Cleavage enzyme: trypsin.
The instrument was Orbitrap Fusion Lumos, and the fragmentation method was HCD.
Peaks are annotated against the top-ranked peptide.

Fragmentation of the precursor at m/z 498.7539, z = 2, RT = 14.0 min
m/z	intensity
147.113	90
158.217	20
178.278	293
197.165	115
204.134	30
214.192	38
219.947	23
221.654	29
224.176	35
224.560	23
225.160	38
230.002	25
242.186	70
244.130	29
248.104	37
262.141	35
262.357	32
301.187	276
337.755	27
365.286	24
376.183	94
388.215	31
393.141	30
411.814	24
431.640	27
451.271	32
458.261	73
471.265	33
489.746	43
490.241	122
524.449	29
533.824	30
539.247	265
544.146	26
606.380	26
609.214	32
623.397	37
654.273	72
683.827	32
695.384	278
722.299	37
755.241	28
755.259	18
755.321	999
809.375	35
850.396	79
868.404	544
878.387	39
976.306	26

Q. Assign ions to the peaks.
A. 147.113 [y1] | 214.192 [a2] | 224.176 [b2-H2O] | 225.160 [b2-NH3] | 242.186 [b2] | 244.130 [y2-H2O] | 262.141 [y2] | 376.183 [y4] | 393.141 [internal-DYGG] | 458.261 [b4] | 489.746 [precursor-H2O²⁺] | 490.241 [precursor-NH3²⁺] | 539.247 [y5] | 654.273 [y6] | 755.321 [y7] | 850.396 [b8] | 868.404 [y8]

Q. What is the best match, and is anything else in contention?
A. KITDYGGDK, probability 99%

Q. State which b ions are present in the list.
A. b2, b4 and b8.

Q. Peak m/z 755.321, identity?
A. m/z 755.321 is y7: the last 7 residues (TDYGGDK), charge 1+.